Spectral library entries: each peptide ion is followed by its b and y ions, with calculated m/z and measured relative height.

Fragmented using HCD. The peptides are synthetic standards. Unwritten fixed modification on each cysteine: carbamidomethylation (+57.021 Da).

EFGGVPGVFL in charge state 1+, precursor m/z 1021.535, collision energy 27
peak 532.313 I=999 <y5>, peak 743.372 I=130 <b8>, peak 490.230 I=70 <b5>, peak 890.441 I=40 <b9>,
peak 644.304 I=30 <b7>, peak 279.170 I=20 <y2>, peak 391.161 I=20 <b4>, peak 631.381 I=20 <y6>,
peak 587.282 I=10 <b6>

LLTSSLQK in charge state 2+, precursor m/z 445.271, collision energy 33
peak 663.367 I=999 <y6>, peak 147.113 I=230 <y1>, peak 776.451 I=210 <y7>, peak 275.171 I=200 <y2>,
peak 562.320 I=200 <y5>, peak 227.175 I=190 <b2>, peak 475.287 I=130 <y4>, peak 388.255 I=90 <y3>,
peak 328.223 I=20 <b3>

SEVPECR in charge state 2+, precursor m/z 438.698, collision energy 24
peak 561.245 I=999 <y4>, peak 217.082 I=709 <b2>, peak 281.126 I=220 <y4++>, peak 660.313 I=210 <y5>,
peak 316.150 I=100 <b3>, peak 330.660 I=100 <y5++>, peak 335.150 I=50 <y2>, peak 464.192 I=30 <y3>

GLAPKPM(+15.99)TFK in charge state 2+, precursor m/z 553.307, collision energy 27
peak 432.736 I=999 <y7++>, peak 864.465 I=646 <y7>, peak 468.255 I=635 <y8++>, peak 171.113 I=576 <b2>,
peak 639.317 I=400 <y5>, peak 242.150 I=259 <b3>, peak 935.502 I=129 <y8>, peak 147.113 I=118 <y1>,
peak 767.412 I=59 <y6>, peak 294.181 I=47 <y2>, peak 384.210 I=47 <y6++>, peak 812.433 I=47 <b8>,
peak 959.502 I=47 <b9>

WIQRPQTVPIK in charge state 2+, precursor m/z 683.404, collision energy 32
peak 357.250 I=999 <y3>, peak 1009.558 I=983 <b8>, peak 147.113 I=428 <y1>, peak 910.489 I=222 <b7>,
peak 1219.695 I=190 <b10>, peak 455.748 I=174 <b7++>, peak 505.283 I=159 <b8++>, peak 260.197 I=127 <y2>,
peak 1066.637 I=111 <y9>, peak 553.809 I=95 <b9++>, peak 584.330 I=79 <b4>, peak 300.171 I=63 <b2>,
peak 809.442 I=48 <b6>, peak 456.318 I=32 <y4>, peak 590.364 I=32 <y10++>, peak 782.477 I=32 <y7>

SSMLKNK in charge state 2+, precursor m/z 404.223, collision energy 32
peak 502.335 I=999 <y4>, peak 261.156 I=949 <y2>, peak 389.251 I=629 <y3>, peak 633.375 I=629 <y5>,
peak 175.071 I=509 <b2>, peak 360.707 I=400 <y6++>, peak 317.191 I=280 <y5++>, peak 147.113 I=190 <y1>,
peak 720.407 I=170 <y6>, peak 306.112 I=110 <b3>, peak 661.334 I=40 <b6>, peak 251.671 I=30 <y4++>,
peak 419.196 I=30 <b4>

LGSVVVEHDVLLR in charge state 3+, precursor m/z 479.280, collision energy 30
peak 661.875 I=999 <y12++>, peak 540.314 I=929 <y9++>, peak 881.484 I=709 <y7>, peak 490.780 I=589 <y8++>,
peak 980.552 I=589 <y8>, peak 752.441 I=539 <y6>, peak 633.364 I=430 <y11++>, peak 171.113 I=370 <b2>,
peak 376.724 I=370 <y6++>, peak 615.382 I=350 <y5>, peak 175.119 I=210 <y1>, peak 441.246 I=200 <y7++>,
peak 500.355 I=200 <y4>, peak 589.848 I=200 <y10++>, peak 1079.621 I=200 <y9>, peak 258.145 I=160 <b3>,
peak 401.287 I=100 <y3>, peak 288.203 I=70 <y2>

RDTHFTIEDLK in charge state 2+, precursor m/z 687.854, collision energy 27
peak 1115.512 I=999 <b9>, peak 558.259 I=899 <b9++>, peak 260.197 I=799 <y2>, peak 147.113 I=280 <y1>,
peak 614.801 I=250 <b10++>, peak 1228.596 I=190 <b10>, peak 1000.485 I=160 <b8>, peak 375.224 I=150 <y3>,
peak 871.442 I=120 <b7>, peak 500.746 I=110 <b8++>, peak 657.310 I=110 <b5>, peak 504.266 I=100 <y4>,
peak 718.398 I=90 <y6>, peak 758.358 I=90 <b6>, peak 272.135 I=70 <b2>, peak 510.242 I=70 <b4>,
peak 617.350 I=60 <y5>, peak 865.467 I=60 <y7>, peak 1103.573 I=60 <y9>, peak 379.683 I=40 <b6++>,
peak 436.225 I=30 <b7++>, peak 1002.525 I=30 <y8>

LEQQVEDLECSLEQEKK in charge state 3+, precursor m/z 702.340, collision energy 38
peak 243.134 I=999 <b2>, peak 1021.498 I=929 <y8>, peak 861.468 I=789 <y7>, peak 1150.541 I=659 <y9>,
peak 275.208 I=539 <y2>, peak 661.352 I=539 <y5>, peak 532.309 I=480 <y4>, peak 774.436 I=450 <y6>,
peak 371.193 I=390 <b3>, peak 147.113 I=320 <y1>, peak 404.250 I=310 <y3>, peak 499.251 I=210 <b4>,
peak 1263.625 I=200 <y10>, peak 1378.652 I=190 <y11>, peak 632.316 I=110 <y10++>, peak 511.253 I=100 <y8++>,
peak 1507.694 I=100 <y12>, peak 575.774 I=80 <y9++>, peak 598.320 I=80 <b5>, peak 754.351 I=70 <y12++>,
peak 842.389 I=70 <b7>, peak 689.830 I=60 <y11++>

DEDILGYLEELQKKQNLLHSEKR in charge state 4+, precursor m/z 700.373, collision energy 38
peak 360.104 I=999 <b3>, peak 245.077 I=549 <b2>, peak 656.347 I=310 <y5>, peak 175.119 I=300 <y1>,
peak 303.214 I=220 <y2>, peak 940.521 I=190 <y15++>, peak 519.289 I=180 <y4>, peak 769.432 I=160 <y6>,
peak 738.406 I=130 <y18+++>, peak 997.063 I=120 <y16++>, peak 811.478 I=110 <y13++>, peak 876.000 I=110 <y14++>,
peak 473.188 I=100 <b4>, peak 690.907 I=100 <y11++>, peak 1124.617 I=90 <y9>, peak 665.044 I=80 <y16+++>,
peak 328.677 I=70 <y5++>, peak 996.559 I=70 <y8>, peak 1107.105 I=70 <y18++>, peak 1252.712 I=70 <y10>,
peak 626.860 I=60 <y10++>, peak 627.350 I=60 <y15+++>, peak 719.399 I=50 <y17+++>, peak 754.936 I=50 <y12++>,
peak 882.516 I=50 <y7>, peak 432.257 I=40 <y3>, peak 776.101 I=40 <y19+++>, peak 1078.595 I=40 <y17++>,
peak 1163.647 I=30 <y19++>, peak 562.812 I=20 <y9++>, peak 584.336 I=20 <y14+++>, peak 1380.807 I=20 <y11>